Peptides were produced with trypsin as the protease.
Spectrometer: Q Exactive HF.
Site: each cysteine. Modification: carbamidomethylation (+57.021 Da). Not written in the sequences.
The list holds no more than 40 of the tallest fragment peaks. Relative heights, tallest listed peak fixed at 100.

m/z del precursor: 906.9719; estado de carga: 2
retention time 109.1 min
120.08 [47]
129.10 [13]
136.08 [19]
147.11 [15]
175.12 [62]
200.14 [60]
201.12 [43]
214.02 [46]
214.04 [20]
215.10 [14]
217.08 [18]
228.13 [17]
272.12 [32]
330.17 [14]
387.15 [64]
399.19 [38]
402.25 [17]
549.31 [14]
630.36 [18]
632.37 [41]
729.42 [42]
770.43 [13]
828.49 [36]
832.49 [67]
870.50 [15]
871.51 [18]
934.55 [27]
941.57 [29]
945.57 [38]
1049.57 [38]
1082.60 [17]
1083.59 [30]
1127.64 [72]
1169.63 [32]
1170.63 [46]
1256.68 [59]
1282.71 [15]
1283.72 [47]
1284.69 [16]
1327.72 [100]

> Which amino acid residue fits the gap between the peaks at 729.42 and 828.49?
A difference of 99.07 is observed; it matches valine (V), residue mass 99.07.

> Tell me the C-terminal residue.
R = arginine.

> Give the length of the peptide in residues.
Peptide length = 17 residues.

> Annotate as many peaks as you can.
175.12	y1 +R
630.36	y5
729.42	y6 +V
828.49	y7 +V
941.57	y8 +L
1127.64	y10 +GE
1256.68	y11 +E
1327.72	y12 +A
272.12	b3 +DGV
387.15	b4 +D

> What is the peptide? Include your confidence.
{"DGVDVAEGELVVLENVR": "99%"}

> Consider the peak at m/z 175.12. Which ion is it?
The peak at m/z 175.12 is the ion y1, which here means the last residue (R), charge 1+.

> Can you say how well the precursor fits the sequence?
From the calculated m/z, 906.9705, an error of +1.5 ppm follows.